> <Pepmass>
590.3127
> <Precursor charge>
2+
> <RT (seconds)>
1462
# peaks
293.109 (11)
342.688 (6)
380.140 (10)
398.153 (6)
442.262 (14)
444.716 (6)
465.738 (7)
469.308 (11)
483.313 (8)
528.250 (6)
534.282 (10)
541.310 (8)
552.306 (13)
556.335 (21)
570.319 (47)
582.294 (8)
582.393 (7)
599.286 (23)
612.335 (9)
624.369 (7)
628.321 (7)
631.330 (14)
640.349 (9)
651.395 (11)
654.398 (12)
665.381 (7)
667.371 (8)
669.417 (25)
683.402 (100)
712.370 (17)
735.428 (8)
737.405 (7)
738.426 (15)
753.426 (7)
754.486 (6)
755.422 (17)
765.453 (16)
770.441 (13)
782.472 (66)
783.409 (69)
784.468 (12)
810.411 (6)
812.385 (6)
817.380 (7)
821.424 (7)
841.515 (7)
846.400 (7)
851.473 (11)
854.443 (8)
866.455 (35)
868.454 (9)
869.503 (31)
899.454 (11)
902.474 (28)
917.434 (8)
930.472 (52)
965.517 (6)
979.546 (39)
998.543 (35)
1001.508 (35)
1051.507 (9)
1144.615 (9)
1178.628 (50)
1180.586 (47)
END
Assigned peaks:
683.402,b6
782.472,b7
570.319,b5
979.546,y8
998.543,b9
866.455,y7
869.503,b8
442.262,b4
552.306,b5-H2O
469.308,int KQIV
293.109,y2-H2O
380.140,y3-H2O
841.515,a8
754.486,a7
398.153,y3
Best candidate: AEIKQIVSEY
Estimated confidence: 99%
Modified residues: none; Chemical formula: C53H86N12O18; Theoretical neutral mass: 1178.6183 Da; Intensity explained: 37%; Bond coverage: 8 of 9; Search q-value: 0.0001; Taxon: Homo sapiens; Measured neutral mass: 1178.611 Da

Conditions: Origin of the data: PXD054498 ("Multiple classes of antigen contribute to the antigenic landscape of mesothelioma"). The biological source of the sample is Homo sapiens. Conditions of this sample: material: pleural effusion cells; clinical group: epithelioid malignant pleural mesothelioma; extract: HLA class I peptides (W6/32 immunoprecipitation). Note that the peptides were measured with no protease digestion. MS used: Bruker Daltonics timsTOF series.